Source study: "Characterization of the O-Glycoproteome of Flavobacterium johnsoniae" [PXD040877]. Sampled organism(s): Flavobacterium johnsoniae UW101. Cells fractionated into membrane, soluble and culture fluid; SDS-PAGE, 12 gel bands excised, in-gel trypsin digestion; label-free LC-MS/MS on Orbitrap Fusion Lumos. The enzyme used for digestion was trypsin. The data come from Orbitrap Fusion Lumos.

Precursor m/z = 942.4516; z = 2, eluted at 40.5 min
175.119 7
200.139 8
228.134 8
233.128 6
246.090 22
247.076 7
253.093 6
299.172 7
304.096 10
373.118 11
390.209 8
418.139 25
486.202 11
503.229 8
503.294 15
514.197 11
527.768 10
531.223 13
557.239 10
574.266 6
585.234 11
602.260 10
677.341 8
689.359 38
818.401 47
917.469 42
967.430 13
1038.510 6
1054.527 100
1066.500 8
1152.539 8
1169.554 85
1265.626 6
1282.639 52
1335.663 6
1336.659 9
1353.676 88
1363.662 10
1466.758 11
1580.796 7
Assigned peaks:
175.119	y1+ +R
390.209	y3+ +TN
503.294	y4+ +L
689.359	y6+ +GE
818.401	y7+ +E
917.469	y8+ +V
1054.527	y9+ +H
527.768	y9++
1169.554	y10+ +D
1282.639	y11+ +I
1353.676	y12+ +A
677.341	y12++
1466.758	y13+ +I
1580.796	y14+ +N
304.096	b3+ +GDM
418.139	b4+ +N
531.223	b5+ +I
602.260	b6+ +A
967.430	b9+ +IDH
1066.500	b10+ +V
1152.539	y10-NH3+
1335.663	y12-H2O+
1336.659	y12-NH3+
514.197	b5-NH3+
585.234	b6-NH3+
503.229	a5+
574.266	a6+
1038.510	a10+
200.139	internal NI-CO
228.134	internal NI
246.090	internal MN
247.076	internal DM
253.093	internal DH
299.172	internal NIA
Best hit: GDMNIAIDHVEGELTNR, 0.99
PTMs: none | Chemical formula: C77H126N24O29S | Mass error: +2.3 ppm | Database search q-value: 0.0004 | Taxon: Flavobacterium johnsoniae | Precursor neutral mass: 1882.889 Da | Order not shown by the fragments: G1-M3, G12-E13, T15-N16